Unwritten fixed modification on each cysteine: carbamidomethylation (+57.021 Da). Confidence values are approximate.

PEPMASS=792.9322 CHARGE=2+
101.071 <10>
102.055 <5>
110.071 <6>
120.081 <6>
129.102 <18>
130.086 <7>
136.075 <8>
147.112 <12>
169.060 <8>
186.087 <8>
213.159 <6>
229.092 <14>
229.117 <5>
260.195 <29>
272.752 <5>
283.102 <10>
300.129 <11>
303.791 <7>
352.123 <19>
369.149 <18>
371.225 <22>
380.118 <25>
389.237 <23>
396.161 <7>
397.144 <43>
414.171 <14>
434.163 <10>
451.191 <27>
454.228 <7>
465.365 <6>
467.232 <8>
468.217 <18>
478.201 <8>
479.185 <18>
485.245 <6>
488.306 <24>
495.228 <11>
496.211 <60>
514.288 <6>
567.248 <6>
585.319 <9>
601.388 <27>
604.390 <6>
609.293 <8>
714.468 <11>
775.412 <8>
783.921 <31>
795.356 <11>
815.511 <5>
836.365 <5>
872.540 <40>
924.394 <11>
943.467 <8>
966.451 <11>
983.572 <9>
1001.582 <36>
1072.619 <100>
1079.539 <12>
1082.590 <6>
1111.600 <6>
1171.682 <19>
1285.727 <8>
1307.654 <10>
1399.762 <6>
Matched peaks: {"147.112": "y1 +K", "260.195": "y2 +I", "389.237": "y3 +E", "488.306": "y4 +V", "601.388": "y5 +L", "714.468": "y6 +I", "815.511": "y7 +T", "872.540": "y8 +G", "1001.582": "y9 +E", "1072.619": "y10 +A", "1171.682": "y11 +V", "1285.727": "y12 +N", "1399.762": "y13 +N", "186.087": "b2 +QG", "300.129": "b3 +N", "414.171": "b4 +N", "129.102": "y1-H2O", "130.086": "y1-NH3", "371.225": "y3-H2O", "983.572": "y9-H2O", "169.060": "b2-NH3", "283.102": "b3-NH3", "396.161": "b4-H2O", "397.144": "b4-NH3", "495.228": "b5-H2O", "496.211": "b5-NH3", "567.248": "b6-NH3", "966.451": "b10-H2O", "1079.539": "b11-H2O", "1307.654": "b13-H2O", "101.071": "a1", "783.921": "p-H2O++", "213.159": "int LV", "229.092": "int NN", "229.117": "int VE", "102.055": "immonium E"}
Sequence: QGNNVAEGTILVEIK
Confidence: 99%
Competing matches: none
Formula: C68H117N19O24; Error: -1.3 ppm; Bonds covered: 13 of 14; Protein match: Propionyl-CoA carboxylase alpha chain, mitochondrial (LOC116286391, A0A6P8GWY6); Protein positions: 698-712; Order not shown by the fragments: Q1-G2

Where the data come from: Sample species: Actinia fragacea. Experimental condition: extract: SDT buffer protein extract, trypsin digest. Digestion enzyme: trypsin. Instrument | Q Exactive HF.